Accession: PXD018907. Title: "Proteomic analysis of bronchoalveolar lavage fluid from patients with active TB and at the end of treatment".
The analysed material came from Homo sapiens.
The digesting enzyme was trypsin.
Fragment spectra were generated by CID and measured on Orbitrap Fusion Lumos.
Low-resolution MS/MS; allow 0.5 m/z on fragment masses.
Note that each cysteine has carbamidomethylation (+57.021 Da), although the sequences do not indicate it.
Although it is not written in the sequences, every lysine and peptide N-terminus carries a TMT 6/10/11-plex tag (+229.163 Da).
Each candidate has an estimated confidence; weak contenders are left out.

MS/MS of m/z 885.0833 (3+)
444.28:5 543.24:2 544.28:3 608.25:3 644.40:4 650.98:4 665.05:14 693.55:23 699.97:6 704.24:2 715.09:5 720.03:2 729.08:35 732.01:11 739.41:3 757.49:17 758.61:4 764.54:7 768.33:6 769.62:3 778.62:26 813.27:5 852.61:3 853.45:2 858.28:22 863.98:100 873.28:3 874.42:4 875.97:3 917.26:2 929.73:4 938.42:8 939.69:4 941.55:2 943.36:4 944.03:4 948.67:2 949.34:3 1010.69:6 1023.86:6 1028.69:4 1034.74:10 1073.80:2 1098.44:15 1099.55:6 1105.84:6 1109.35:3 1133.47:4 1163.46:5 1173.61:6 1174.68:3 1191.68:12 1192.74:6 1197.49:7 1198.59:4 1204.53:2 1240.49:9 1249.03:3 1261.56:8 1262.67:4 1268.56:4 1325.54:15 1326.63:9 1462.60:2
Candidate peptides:
1. VDVTLPSSYHGAVCGLCGNM[Oxidation]DR, 0.99
Mods: oxidation on M20
Theoretical neutral mass: 2652.2297 Da
Precursor error: -0.6 ppm
Share of listed intensity explained: 55%
Fragment assignments:
444.28	b2
608.25	y5
644.40	b4
665.05	b10(2+)
693.55	b11(2+)
729.08	b12(2+)
732.01	y13(2+)
757.49	b5
758.61	b5+i
768.33	y6
778.62	b13(2+)
813.27	y14(2+)
858.28	b14(2+)
938.42	y8
941.55	b7
1010.69	b8-H2O
1028.69	b8
1098.44	y9
1099.55	y9+i
1191.68	b9
1192.74	b9+i
1197.49	y10
1198.59	y10+i
1240.49	b21(2+)
1268.56	y11
1325.54	y12
1326.63	y12+i
1462.60	y13